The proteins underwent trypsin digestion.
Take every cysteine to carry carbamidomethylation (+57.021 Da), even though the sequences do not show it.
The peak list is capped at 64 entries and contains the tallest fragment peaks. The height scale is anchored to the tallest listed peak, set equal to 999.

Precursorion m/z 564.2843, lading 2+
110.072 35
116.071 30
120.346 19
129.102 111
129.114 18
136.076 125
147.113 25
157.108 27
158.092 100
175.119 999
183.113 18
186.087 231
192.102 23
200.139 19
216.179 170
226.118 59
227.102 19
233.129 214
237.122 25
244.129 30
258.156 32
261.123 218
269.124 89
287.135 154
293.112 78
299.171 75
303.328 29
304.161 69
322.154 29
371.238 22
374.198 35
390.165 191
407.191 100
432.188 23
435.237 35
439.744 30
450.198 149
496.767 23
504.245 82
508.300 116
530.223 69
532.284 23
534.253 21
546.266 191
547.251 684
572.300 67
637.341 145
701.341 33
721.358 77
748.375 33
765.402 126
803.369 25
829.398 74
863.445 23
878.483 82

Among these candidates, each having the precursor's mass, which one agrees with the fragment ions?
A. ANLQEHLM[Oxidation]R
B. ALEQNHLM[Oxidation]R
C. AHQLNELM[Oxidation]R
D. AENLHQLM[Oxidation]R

A
Match counts for b and y ions: 8 for A, 4 for B, 3 for C and 3 for D.

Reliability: 0.99
Marked peaks: {"H immonium": 110.07, "R immonium": 129.11, "y1-H2O": 157.11, "a2": 158.09, "y1": 175.12, "b2": 186.09, "y2-CH4SO": 258.16, "b3": 299.17, "y2": 322.15, "y3-CH4SO": 371.24, "y3": 435.24, "y4-CH4SO": 508.30, "precursor-CH4SO++": 532.28, "y4": 572.30, "y5-CH4SO": 637.34, "y5": 701.34, "y6-CH4SO": 765.40, "y6": 829.40, "y7-CH4SO": 878.48}